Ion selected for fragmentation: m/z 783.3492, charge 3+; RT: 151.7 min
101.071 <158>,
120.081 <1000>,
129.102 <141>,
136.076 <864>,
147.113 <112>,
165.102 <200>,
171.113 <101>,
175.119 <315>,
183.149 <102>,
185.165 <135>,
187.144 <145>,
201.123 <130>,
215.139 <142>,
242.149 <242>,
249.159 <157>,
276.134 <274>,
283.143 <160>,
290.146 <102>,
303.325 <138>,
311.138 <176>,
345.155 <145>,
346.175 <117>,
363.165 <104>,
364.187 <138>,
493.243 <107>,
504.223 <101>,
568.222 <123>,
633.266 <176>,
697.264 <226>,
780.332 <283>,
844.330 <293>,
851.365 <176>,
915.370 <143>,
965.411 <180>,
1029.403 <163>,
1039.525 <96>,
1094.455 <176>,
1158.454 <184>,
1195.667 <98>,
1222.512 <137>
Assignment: FQSLYFYLQENAFEMM[Oxidation]DR
Confidence in the match: 0.55
Alternatives: FQSLYFYLQENAFEM[Oxidation]MDR, probability 0.45
Observed mass: 2347.026 Da
Fragment annotation for the first candidate:
imm. Q	101.071
imm. F	120.081
imm. Y	136.076
y1	175.119
int(SL)	201.123
int(LQ)	242.149
b2	276.134
int(YF-CO)	283.143
y2	290.146
int(YF)	311.138
b3-H2O	345.155
int(SLY-H2O)	346.175
b3	363.165
int(SLY)	364.187
y4-CH4SO	504.223
y4	568.222
y5-CH4SO	633.266
y5	697.264
y6-CH4SO	780.332
y6	844.330
y7	915.370
y8-CH4SO	965.411
y8	1029.403
y9-CH4SO	1094.455
y9	1158.454
y10-CH4SO	1222.512

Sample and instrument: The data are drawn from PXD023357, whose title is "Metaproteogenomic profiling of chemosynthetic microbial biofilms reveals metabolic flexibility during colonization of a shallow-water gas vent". Recorded for this sample: organism: microbial mat metagenome (Epsilon- and Gammaproteobacteria); material: filamentous microbial biofilm; setting: shallow-water marine gas vent, about 3 m depth; extract: total protein, Laemmli buffer and urea, in-gel trypsin digest; method: label-free nanoLC-MS/MS, C18, Q Exactive HF, data-dependent acquisition. The proteins underwent trypsin digestion.